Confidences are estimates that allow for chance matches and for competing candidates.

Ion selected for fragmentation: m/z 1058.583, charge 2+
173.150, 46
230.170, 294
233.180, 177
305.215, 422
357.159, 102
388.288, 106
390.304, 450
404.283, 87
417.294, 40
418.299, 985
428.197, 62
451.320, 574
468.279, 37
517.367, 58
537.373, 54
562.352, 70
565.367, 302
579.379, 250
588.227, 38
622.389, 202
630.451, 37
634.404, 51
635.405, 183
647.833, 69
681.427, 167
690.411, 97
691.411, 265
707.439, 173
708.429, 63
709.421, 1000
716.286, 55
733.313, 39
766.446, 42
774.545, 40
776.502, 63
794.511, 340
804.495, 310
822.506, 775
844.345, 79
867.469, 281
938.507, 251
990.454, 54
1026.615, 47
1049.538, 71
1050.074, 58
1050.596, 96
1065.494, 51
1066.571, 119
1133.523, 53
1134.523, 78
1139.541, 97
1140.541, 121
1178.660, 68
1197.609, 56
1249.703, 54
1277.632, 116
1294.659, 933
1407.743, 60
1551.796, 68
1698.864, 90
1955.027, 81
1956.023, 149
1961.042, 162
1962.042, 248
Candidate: (tmtpro)-IFGSIPMQAC(cam)QQK(tmtpro) - very high, 99%
Modified residues: a TMTpro tag on the N-terminus, carbamidomethylation on C10 and a TMTpro tag on K13
Theoretical neutral mass: 2115.1466 Da
Intensity explained: 78%
Cleavages seen: 12 of 12
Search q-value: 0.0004
Precursor neutral mass: 2115.151 Da
Order taken from the database: none
Identified fragments:
173.150, 46 unknown
230.170, 294 unknown
233.180, 177 unknown
305.215, 422 whole tag
357.159, 102 internal-PMQ
388.288, 106 unknown
390.304, 450 a1
404.283, 87 unknown
417.294, 40 unknown
418.299, 985 b1
428.197, 62 internal-PMQA
451.320, 574 y1
468.279, 37 unknown
517.367, 58 unknown
537.373, 54 a2
562.352, 70 y2-NH3
565.367, 302 b2
579.379, 250 y2
588.227, 38 internal-PMQAC(cam)
622.389, 202 b3
630.451, 37 unknown
634.404, 51 unknown
635.405, 183 unknown
647.833, 69 y8 2+
681.427, 167 a4
690.411, 97 y3-NH3
691.411, 265 b4-H2O
707.439, 173 y3
708.429, 63 unknown
709.421, 1000 b4
716.286, 55 internal-PMQAC(cam)Q
733.313, 39 unknown
766.446, 42 unknown
774.545, 40 unknown
776.502, 63 unknown
794.511, 340 a5
804.495, 310 b5-H2O
822.506, 775 b5
844.345, 79 unknown
867.469, 281 y4
938.507, 251 y5
990.454, 54 unknown
1026.615, 47 unknown
1049.538, 71 y6-NH3
1050.074, 58 p-NH3 2+
1050.596, 96 b7
1065.494, 51 unknown
1066.571, 119 y6
1133.523, 53 unknown
1134.523, 78 unknown
1139.541, 97 unknown
1140.541, 121 unknown
1178.660, 68 b8
1197.609, 56 y7
1249.703, 54 b9
1277.632, 116 y8-NH3
1294.659, 933 y8
1407.743, 60 y9
1551.796, 68 y11
1698.864, 90 y12
1955.027, 81 unknown
1956.023, 149 unknown
1961.042, 162 unknown
1962.042, 248 unknown

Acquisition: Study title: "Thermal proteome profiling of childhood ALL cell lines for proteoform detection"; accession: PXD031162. The sample comes from Homo sapiens. Experimental condition: material: cells; health: childhood B cell precursor acute lymphoblastic leukemia; extract: soluble protein after heat treatment; fraction: 56. Cleaved with trypsin. Fragmentation: HCD; instrument: Q Exactive HF.